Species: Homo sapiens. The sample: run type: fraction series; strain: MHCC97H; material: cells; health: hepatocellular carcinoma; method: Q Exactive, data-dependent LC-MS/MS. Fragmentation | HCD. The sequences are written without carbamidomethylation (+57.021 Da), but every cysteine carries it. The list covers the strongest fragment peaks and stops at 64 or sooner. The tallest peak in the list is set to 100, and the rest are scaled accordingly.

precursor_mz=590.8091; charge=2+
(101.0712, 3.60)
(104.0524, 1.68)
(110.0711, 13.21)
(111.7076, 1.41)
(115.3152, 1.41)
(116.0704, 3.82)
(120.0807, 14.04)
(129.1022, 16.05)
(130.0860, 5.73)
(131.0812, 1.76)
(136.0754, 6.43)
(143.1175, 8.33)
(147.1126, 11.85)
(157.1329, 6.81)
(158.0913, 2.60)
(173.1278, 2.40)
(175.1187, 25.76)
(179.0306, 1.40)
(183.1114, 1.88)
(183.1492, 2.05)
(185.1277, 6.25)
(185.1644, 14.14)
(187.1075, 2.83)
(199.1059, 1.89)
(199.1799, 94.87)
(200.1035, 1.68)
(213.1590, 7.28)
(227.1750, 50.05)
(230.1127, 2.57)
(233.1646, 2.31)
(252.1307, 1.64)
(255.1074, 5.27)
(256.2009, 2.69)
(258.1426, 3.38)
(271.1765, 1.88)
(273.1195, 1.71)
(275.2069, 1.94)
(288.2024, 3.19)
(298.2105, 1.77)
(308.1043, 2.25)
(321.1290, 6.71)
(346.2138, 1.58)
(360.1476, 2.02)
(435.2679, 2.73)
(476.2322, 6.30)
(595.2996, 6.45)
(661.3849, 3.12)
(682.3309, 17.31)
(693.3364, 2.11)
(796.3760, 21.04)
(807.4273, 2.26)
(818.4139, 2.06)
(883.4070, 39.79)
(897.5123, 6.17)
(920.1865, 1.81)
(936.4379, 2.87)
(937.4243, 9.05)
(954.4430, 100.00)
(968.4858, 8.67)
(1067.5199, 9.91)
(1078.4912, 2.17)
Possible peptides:
- LLASNSCFIR (99%)
Source protein: Protein FRG1 (FRG1, Q14331)
Organism: Homo sapiens
Residues the ladder does not order: none
Fragment matches: y1 175.12; y2 288.20; y3 435.27; y4 595.30; y5 682.33; y6 796.38; y7 883.41; y8 954.44; y9 1067.52; b2 227.18; b3 298.21; y1-17 158.09; y2-17 271.18; y8-18 936.44; y8-17 937.42; a2 199.18; int(LA-28) 157.13; int(LA) 185.13; int(ASN-18) 255.11; int(ASN) 273.12; int(CF) 308.10; int(ASNS) 360.15; imm(F) 120.08